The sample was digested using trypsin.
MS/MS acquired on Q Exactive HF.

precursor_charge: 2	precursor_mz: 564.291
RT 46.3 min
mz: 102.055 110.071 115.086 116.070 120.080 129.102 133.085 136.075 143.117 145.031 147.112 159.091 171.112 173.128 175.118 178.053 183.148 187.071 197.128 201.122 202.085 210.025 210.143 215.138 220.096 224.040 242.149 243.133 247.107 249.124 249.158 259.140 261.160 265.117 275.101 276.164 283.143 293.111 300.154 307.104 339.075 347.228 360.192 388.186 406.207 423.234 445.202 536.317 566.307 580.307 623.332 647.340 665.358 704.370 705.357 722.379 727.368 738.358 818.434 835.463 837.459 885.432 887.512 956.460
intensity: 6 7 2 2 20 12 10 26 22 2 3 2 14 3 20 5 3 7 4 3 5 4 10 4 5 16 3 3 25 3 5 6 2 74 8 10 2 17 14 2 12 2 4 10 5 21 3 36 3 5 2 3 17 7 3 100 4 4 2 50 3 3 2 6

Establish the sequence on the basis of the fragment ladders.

With m/z 564.291 and charge 2+, the precursor has a neutral mass of 1126.567 Da.

From the C-terminus, the y series, with water plus one proton (19.018) as its origin:
y1 175.118: +156.100 = R
y2 276.164: +101.046 = T
y3 423.234: +147.070 = F
y4 536.317: +113.083 = L/I
y5 665.358: +129.041 = E
y6 722.379: +57.021 = G
y7 835.463: +113.084 = L/I
Difference between MH+ and the last y ion: 292.11 = possibly E + Y (order not shown)

Result: [292.11 Da]LGELFTR, incomplete where a mass is shown. Read L as L or I.

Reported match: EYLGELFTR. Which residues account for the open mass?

- EY: calculated 292.106, observed 292.11
Calculated mass 1126.566 Da; observed 1126.567 Da.

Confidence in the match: 0.99
Assignments: {"175.12": "y1", "276.16": "y2", "423.23": "y3", "536.32": "y4", "665.36": "y5", "722.38": "y6", "835.46": "y7", "293.11": "b2", "259.14": "y2-17", "406.21": "y3-17", "704.37": "y6-18", "818.43": "y7-17", "275.10": "b2-18", "388.19": "b3-18", "445.20": "b4-18", "102.06": "a1", "265.12": "a2", "143.12": "int. LG-28", "171.11": "int. LG", "187.07": "int. GE", "215.14": "int. EL-28", "243.13": "int. EL", "249.12": "int. FT", "261.16": "int. LF", "300.15": "int. LGE", "120.08": "F immonium", "136.08": "Y immonium"}